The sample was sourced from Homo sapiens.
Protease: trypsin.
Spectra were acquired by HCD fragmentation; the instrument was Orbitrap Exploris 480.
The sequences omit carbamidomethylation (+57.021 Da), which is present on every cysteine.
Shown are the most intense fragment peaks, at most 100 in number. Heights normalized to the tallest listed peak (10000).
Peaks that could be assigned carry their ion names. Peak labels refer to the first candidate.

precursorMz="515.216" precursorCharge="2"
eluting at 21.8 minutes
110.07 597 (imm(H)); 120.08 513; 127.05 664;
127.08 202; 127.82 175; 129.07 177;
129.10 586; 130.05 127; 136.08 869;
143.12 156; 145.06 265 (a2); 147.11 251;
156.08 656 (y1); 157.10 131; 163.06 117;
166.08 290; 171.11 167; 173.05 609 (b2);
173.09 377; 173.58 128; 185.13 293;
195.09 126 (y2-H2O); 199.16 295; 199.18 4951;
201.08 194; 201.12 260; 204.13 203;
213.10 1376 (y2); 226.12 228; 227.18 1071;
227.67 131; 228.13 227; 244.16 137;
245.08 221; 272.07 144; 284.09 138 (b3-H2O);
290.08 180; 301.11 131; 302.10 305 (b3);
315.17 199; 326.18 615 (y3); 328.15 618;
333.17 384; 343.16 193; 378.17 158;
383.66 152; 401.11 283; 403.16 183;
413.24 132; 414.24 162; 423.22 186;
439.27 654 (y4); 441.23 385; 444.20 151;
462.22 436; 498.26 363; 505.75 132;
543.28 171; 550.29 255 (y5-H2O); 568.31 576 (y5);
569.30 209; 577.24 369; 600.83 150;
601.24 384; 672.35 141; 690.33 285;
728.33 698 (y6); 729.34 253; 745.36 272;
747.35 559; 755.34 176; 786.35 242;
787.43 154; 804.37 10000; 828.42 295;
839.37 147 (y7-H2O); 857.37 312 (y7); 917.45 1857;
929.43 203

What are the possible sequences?
GDECELLGH
Certainty: firm
Other candidates: none

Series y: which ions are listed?
y1, y2, y3, y4, y5, y6 and y7.

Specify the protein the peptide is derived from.
Elongation factor Tu, mitochondrial (TUFM, P49411), residues 290 to 298.

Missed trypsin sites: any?
Missed sites: 0.

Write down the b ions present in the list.
b2 and b3.